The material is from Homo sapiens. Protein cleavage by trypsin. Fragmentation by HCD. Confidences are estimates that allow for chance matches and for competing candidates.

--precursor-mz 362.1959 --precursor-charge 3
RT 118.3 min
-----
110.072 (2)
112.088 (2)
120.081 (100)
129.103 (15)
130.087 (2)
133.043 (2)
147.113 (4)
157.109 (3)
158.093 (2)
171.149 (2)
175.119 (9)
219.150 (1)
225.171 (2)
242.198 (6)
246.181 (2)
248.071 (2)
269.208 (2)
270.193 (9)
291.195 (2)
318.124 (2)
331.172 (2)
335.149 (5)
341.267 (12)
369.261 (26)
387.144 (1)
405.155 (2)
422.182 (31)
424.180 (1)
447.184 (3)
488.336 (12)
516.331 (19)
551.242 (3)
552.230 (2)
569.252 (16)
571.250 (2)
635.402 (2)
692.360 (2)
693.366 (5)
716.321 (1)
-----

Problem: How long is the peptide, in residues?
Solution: A total of 8 residues.

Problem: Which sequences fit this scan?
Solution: RIVFFSC(cam)R
Confidence in the match: confident

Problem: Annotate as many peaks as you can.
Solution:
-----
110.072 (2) unassigned
112.088 (2) imm R-NH3
120.081 (100) imm F
129.103 (15) unassigned
130.087 (2) unassigned
133.043 (2) imm C(cam)
147.113 (4) unassigned
157.109 (3) y(1)-H2O
158.093 (2) y(1)-NH3
171.149 (2) unassigned
175.119 (9) y(1)
219.150 (1) unassigned
225.171 (2) unassigned
242.198 (6) a(2)
246.181 (2) unassigned
248.071 (2) internal SC(cam)
269.208 (2) unassigned
270.193 (9) b(2)
291.195 (2) unassigned
318.124 (2) y(2)-NH3
331.172 (2) unassigned
335.149 (5) y(2)
341.267 (12) a(3)
369.261 (26) b(3)
387.144 (1) unassigned
405.155 (2) y(3)-NH3
422.182 (31) y(3)
424.180 (1) unassigned
447.184 (3) unassigned
488.336 (12) a(4)
516.331 (19) b(4)
551.242 (3) y(4)-H2O
552.230 (2) y(4)-NH3
569.252 (16) y(4)
571.250 (2) unassigned
635.402 (2) unassigned
692.360 (2) unassigned
693.366 (5) unassigned
716.321 (1) y(5)
-----

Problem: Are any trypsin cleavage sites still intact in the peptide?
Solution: Cleavage was missed after R1, for a total of 1.

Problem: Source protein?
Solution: Repressor of RNA polymerase III transcription MAF1 homolog (MAF1, Q9H063), residues 197 to 204.